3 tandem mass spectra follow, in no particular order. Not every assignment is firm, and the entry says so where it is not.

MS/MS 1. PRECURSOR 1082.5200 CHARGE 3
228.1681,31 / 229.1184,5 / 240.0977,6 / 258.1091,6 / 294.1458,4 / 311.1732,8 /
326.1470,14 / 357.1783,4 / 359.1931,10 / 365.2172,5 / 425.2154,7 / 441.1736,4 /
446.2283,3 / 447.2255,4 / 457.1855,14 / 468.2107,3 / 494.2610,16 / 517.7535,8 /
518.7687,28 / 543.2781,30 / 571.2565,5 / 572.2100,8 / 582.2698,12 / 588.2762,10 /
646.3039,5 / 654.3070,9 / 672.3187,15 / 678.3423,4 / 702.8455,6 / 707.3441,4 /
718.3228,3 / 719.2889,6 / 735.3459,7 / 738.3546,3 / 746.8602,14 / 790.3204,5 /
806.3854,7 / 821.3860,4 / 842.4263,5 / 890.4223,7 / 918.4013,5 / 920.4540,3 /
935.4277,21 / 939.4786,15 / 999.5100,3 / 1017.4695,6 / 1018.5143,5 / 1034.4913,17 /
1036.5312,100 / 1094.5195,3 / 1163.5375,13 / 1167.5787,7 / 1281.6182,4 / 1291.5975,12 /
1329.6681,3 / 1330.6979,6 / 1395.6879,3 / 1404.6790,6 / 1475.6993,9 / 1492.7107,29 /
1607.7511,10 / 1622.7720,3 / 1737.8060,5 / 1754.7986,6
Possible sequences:
  NPVNYFAEVEQLAFDP[Oxidation]NNMPPGIEPSPDK, 0.80
  NPVNYFAEVEQLAFDPNNM[Oxidation]PPGIEPSPDK, 0.10
The site of the modification is ambiguous.
Fragment annotation, assuming the first:
| m/z | ion |
|---|---|
| 359.1931 | y3 +PDK |
| 446.2283 | y4 +S |
| 543.2781 | y5 +P |
| 672.3187 | y6 +E |
| 842.4263 | y8 +GI |
| 939.4786 | y9 +P |
| 1036.5312 | y10 +P |
| 518.7687 | y10(2+) |
| 1167.5787 | y11 +M |
| 1281.6182 | y12 +N |
| 311.1732 | b3 +NPV |
| 425.2154 | b4 +N |
| 588.2762 | b5 +Y |
| 735.3459 | b6 +F |
| 806.3854 | b7 +A |
| 935.4277 | b8 +E |
| 1034.4913 | b9 +V |
| 1163.5375 | b10 +E |
| 1291.5975 | b11 +Q |
| 1404.6790 | b12 +L |
| 1475.6993 | b13 +A |
| 1622.7720 | b14 +F |
| 1737.8060 | b15 +D |
| 654.3070 | y6-H2O |
| 1018.5143 | y10-H2O |
| 294.1458 | b3-NH3 |
| 571.2565 | b5-NH3 |
| 718.3228 | b6-NH3 |
| 918.4013 | b8-NH3 |
| 1017.4695 | b9-NH3 |
| 229.1184 | internal-EV |
| 240.0977 | internal-EQ-H2O |
| 258.1091 | internal-EQ |
| 357.1783 | internal-VEQ |
| 365.2172 | internal-PPGI |
| 447.2255 | internal-FAEV |
| 457.1855 | internal-NNMP |
| 494.2610 | internal-PPGIE |

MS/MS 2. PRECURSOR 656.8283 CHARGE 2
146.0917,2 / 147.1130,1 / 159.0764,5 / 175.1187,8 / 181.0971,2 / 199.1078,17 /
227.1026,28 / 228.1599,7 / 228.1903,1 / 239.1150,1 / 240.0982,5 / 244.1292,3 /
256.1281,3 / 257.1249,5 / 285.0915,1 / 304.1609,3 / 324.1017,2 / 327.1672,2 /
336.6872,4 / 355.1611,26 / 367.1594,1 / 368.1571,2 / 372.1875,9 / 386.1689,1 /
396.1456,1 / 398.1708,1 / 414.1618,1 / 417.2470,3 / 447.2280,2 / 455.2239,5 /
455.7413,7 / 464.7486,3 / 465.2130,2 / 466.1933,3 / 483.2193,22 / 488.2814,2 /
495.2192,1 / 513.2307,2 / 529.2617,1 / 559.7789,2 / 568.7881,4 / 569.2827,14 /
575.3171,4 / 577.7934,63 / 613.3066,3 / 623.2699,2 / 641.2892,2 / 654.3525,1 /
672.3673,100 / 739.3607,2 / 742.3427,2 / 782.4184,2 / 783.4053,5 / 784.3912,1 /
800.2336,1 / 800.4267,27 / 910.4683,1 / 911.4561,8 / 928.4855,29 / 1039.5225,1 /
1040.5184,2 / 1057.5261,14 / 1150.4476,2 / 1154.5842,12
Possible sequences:
  SAPEQQPSALER, 0.99
Mods: none
Calculated mass: 1311.6419 Da
Termini: one end was not made by the enzyme
Residues whose order the peaks leave open: none
Fragment annotation:
| m/z | ion |
|---|---|
| 175.1187 | y1 +R |
| 304.1609 | y2 +E |
| 417.2470 | y3 +L |
| 488.2814 | y4 +A |
| 575.3171 | y5 +S |
| 672.3673 | y6 +P |
| 336.6872 | y6(2+) |
| 800.4267 | y7 +Q |
| 928.4855 | y8 +Q |
| 464.7486 | y8(2+) |
| 1057.5261 | y9 +E |
| 529.2617 | y9(2+) |
| 1154.5842 | y10 +P |
| 577.7934 | y10(2+) |
| 613.3066 | y11(2+) +A |
| 159.0764 | b2 +SA |
| 256.1281 | b3 +P |
| 513.2307 | b5 +EQ |
| 641.2892 | b6 +Q |
| 654.3525 | y6-H2O |
| 782.4184 | y7-H2O |
| 783.4053 | y7-NH3 |
| 910.4683 | y8-H2O |
| 911.4561 | y8-NH3 |
| 455.7413 | y8-H2O(2+) |
| 1039.5225 | y9-H2O |
| 568.7881 | y10-H2O(2+) |
| 569.2827 | y10-NH3(2+) |
| 367.1594 | b4-H2O |
| 495.2192 | b5-H2O |
| 199.1078 | internal-PE-CO |
| 227.1026 | internal-PE |
| 257.1249 | internal-QQ |
| 355.1611 | internal-PEQ |
| 368.1571 | internal-EQQ-H2O |
| 386.1689 | internal-EQQ |
| 483.2193 | internal-PEQQ |

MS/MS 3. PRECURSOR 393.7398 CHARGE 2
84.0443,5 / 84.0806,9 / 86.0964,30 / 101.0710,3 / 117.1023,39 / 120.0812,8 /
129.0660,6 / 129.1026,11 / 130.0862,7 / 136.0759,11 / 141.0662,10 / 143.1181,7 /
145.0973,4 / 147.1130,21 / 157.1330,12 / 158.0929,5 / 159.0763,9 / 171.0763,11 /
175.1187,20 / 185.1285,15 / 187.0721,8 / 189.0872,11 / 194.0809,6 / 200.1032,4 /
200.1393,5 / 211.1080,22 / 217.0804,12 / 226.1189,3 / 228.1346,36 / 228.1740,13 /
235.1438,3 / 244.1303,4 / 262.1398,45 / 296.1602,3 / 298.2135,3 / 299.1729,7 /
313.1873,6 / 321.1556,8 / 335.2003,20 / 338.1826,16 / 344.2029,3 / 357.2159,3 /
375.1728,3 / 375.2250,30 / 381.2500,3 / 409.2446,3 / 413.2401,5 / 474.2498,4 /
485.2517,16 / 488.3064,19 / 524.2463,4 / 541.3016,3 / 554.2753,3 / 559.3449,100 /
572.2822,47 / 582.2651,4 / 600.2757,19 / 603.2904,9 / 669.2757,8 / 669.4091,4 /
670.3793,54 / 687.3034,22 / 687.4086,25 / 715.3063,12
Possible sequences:
  VQALLDK, 0.99
Mods: none
Calculated mass: 785.4647 Da
Residues whose order the peaks leave open: none
Fragment annotation:
| m/z | ion |
|---|---|
| 147.1130 | y1 +K |
| 262.1398 | y2 +D |
| 375.2250 | y3 +L |
| 488.3064 | y4 +L |
| 559.3449 | y5 +A |
| 687.4086 | y6 +Q |
| 344.2029 | y6(2+) |
| 228.1346 | b2 +VQ |
| 299.1729 | b3 +A |
| 129.1026 | y1-H2O |
| 130.0862 | y1-NH3 |
| 244.1303 | y2-H2O |
| 357.2159 | y3-H2O |
| 670.3793 | y6-NH3 |
| 335.2003 | y6-H2O(2+) |
| 211.1080 | b2-NH3 |
| 200.1393 | a2 |
| 157.1330 | internal-AL-CO |
| 185.1285 | internal-AL |
| 200.1032 | internal-QA |
| 298.2135 | internal-ALL |
| 313.1873 | internal-QAL |
| 413.2401 | internal-ALLD |
| 84.0443 | imm(Q-NH3) |
| 84.0806 | imm(K-NH3) |
| 86.0964 | imm(L/I) |
| 101.0710 | imm(Q) |

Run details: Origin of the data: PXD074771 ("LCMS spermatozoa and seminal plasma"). The specimen is from Equus caballus. Ejaculates separated into seminal plasma and sperm pellet; proteins digested and analysed by Vanquish nanoLC with Orbitrap Exploris 240 in DDA mode; Sequest HT search against horse UniProt proteome, 1% FDR. The digesting enzyme was trypsin. Fragmentation method: HCD.